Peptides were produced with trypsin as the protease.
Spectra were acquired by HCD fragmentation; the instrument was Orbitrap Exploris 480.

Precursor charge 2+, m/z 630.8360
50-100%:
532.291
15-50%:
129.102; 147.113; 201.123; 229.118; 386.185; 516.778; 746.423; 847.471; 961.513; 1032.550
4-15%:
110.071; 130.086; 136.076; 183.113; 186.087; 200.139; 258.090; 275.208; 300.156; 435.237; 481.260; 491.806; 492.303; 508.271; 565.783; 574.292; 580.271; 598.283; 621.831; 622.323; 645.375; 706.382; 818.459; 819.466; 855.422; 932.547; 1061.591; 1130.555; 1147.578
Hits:
  IDANTTIPC(cam)KK (prob. 0.99)
Formula: C53H93N15O18S
Theoretical neutral mass: 1259.6544 Da
Mass error: +2.4 ppm
Backbone bonds with an ion: 10 of 10
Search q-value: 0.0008
From protein: Chaperone protein DnaK (dnaK, A0A6N2W131)
Protein's organism: Bacteroides intestinalis
Neutral mass: 1259.657 Da
Termini: one end was not made by the enzyme
Explained peaks:
129.10: y1-H2O
130.09: y1-NH3
147.11: y1
186.09: AN internal
201.12: a2
229.12: b2
258.09: PC(cam) internal
275.21: y2
300.16: b3
386.19: PC(cam)K internal
435.24: y3
481.26: y8++
508.27: y9-NH3++
516.78: y9++
532.29: y4
565.78: y10-NH3++
574.29: y10++
598.28: b6-H2O
621.83: p-H2O++
622.32: p-NH3++
645.38: y5
746.42: y6
847.47: y7
961.51: y8
1032.55: y9
1130.56: y10-NH3
1147.58: y10